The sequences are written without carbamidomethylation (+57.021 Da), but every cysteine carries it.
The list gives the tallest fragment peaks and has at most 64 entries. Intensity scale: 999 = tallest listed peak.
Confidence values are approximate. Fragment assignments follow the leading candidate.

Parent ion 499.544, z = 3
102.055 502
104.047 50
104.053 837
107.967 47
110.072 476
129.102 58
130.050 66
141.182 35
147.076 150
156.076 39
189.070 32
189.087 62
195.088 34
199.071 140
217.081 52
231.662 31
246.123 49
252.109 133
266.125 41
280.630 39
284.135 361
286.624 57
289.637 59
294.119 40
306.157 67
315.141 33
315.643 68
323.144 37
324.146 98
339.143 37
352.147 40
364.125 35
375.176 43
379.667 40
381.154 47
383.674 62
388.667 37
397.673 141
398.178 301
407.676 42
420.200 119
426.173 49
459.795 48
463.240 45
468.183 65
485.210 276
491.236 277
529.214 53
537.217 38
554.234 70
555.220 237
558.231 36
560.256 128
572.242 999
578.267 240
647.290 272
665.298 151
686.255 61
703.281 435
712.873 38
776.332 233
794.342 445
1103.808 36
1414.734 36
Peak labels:
m/z 147.08: y1 +Q
m/z 284.14: y2 +H
m/z 398.18: y3 +N
m/z 485.21: y4 +S
m/z 572.24: y5 +S
m/z 286.62: y5^2
m/z 703.28: y6 +M
m/z 352.15: y6^2
m/z 306.16: b3 +PAH
m/z 420.20: b5 +GG
m/z 491.24: b6 +A
m/z 246.12: b6^2
m/z 578.27: b7 +S
m/z 289.64: b7^2
m/z 665.30: b8 +S
m/z 794.34: b9 +E
m/z 397.67: b9^2
m/z 130.05: y1-NH3
m/z 266.13: y2-H2O
m/z 381.15: y3-NH3
m/z 468.18: y4-NH3
m/z 554.23: y5-H2O
m/z 555.22: y5-NH3
m/z 686.26: y6-NH3
m/z 560.26: b7-H2O
m/z 280.63: b7-H2O^2
m/z 647.29: b8-H2O
m/z 324.15: b8-H2O^2
m/z 776.33: b9-H2O
m/z 388.67: b9-H2O^2
m/z 463.24: a6
m/z 189.09: int SE-CO
m/z 195.09: int HG
m/z 199.07: int SE-H2O
m/z 217.08: int SE
m/z 252.11: int NH
m/z 323.14: int AHGG
m/z 339.14: int SNH
m/z 426.17: int SSNH
m/z 102.06: imm(E)
m/z 104.05: imm(M)
m/z 110.07: imm(H)
Ranked matches:
1) PAHGGASSEMSSNHQ (0.99)
Mods: none
Chemical formula: C58H89N21O24S
Bonds covered: 11 of 14
Protein: Insulin-like growth factor 2 (Igf2, P09535)
Species: Mus musculus
Measured neutral mass: 1495.610 Da
Specificity: one end was not made by the enzyme

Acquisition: Organism(s): Mus musculus. The study explores proteome changes in the cerebrospinal fluid of APPPS1 transgenic mice, a model of β-amyloidosis, across age and disease. The aim is to relate cerebrospinal fluid protein changes to disease-state microglia signatures. Experimental condition: material: cerebrospinal fluid; time: adult. The proteins underwent trypsin digestion. Fragmentation by HCD; spectra measured on Q Exactive.